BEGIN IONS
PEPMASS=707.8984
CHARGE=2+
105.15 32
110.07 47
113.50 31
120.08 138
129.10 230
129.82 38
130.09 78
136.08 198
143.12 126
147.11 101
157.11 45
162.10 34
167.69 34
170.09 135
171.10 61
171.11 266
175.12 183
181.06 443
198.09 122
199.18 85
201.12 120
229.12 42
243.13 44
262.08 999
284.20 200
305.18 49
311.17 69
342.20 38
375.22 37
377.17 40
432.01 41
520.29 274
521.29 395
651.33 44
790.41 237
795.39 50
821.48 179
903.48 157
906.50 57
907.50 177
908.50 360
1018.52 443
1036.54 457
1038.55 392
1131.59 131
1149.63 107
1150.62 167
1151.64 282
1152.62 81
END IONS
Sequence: VALLDLGNNSISAK - firm, 99%
PTMs: none; Precursor mass error: -0.4 ppm; Matched intensity: 27%; Observed mass: 1413.782 Da
What each peak is: y1-H2O at 129.10; y1-NH3 at 130.09; a2 at 143.12; y1 at 147.11; b2 at 171.11; y2-NH3 at 201.12; b3 at 284.20; y3 at 305.18; internal LLD at 342.20; y8 at 790.41; y9 at 903.48; y10 at 1018.52; y11 at 1131.59

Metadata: The sample material stems from Arabidopsis thaliana. The sample: material: seedlings; time: 14 days; extract: anti-GFP co-immunoprecipitate. The protease here was trypsin. The peptides were measured on Q Exactive. Fragments with a clear isotope pattern were recalculated as singly charged ions.